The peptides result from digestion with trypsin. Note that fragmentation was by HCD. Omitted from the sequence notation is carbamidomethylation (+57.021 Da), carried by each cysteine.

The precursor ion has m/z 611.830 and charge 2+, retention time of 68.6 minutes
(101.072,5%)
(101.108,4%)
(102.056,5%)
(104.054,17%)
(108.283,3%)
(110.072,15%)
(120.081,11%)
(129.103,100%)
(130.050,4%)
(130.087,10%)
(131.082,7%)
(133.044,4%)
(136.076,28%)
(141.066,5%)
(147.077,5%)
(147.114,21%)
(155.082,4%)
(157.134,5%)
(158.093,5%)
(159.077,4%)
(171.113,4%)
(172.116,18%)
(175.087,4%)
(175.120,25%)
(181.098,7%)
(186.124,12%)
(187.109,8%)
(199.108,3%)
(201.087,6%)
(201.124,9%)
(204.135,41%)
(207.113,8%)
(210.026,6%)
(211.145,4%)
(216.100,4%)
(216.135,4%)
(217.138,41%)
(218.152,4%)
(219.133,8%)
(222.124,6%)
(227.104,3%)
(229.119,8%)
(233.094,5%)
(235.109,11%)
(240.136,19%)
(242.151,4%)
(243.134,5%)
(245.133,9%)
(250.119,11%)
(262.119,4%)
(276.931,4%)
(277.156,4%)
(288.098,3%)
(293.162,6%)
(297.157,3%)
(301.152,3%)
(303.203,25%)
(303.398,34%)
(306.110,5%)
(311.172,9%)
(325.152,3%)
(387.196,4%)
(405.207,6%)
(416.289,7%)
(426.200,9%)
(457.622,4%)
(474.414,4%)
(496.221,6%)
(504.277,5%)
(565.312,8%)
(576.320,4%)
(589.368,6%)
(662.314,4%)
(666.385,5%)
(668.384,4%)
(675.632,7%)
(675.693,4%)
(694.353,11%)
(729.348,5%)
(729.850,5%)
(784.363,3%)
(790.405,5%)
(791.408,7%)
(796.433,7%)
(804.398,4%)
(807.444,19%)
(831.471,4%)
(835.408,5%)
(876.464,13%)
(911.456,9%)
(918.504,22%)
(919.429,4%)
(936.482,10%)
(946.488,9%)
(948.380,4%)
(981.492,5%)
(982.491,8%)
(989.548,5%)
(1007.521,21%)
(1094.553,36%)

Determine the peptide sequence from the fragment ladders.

In neutral form, the 2+ precursor at m/z 611.830 has a mass of 1221.645 Da.

y ions, from the C-terminus, starting at water plus a proton (19.018):
y1 175.120: +156.102 = R
y 565.312: +390.192 = a gap of unknown composition
y 694.353: +129.041 = E
y 807.444: +113.091 = L/I
y 936.482: +129.038 = E
y 1007.521: +71.039 = A
y 1094.553: +87.032 = S
Delta (MH+ - last y): 128.10 = K

So far the sequence reads KSAELE[390.192 Da]R, with masses in place of the unread parts. L = Leu or Ile.

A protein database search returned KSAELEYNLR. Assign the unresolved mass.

YNL weighs 390.190, for the gap of 390.192.
Whole peptide: calculated 1221.635 Da, measured 1221.645.

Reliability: confident, 99%
Matched peaks:
a1	101.108
imm E	102.056
imm Y	136.076
y1-NH3	158.093
y1	175.120
b2-NH3	199.108
b2	216.135
y4	565.312
y5	694.353
y6	807.444
y7	936.482
y8	1007.521
y9	1094.553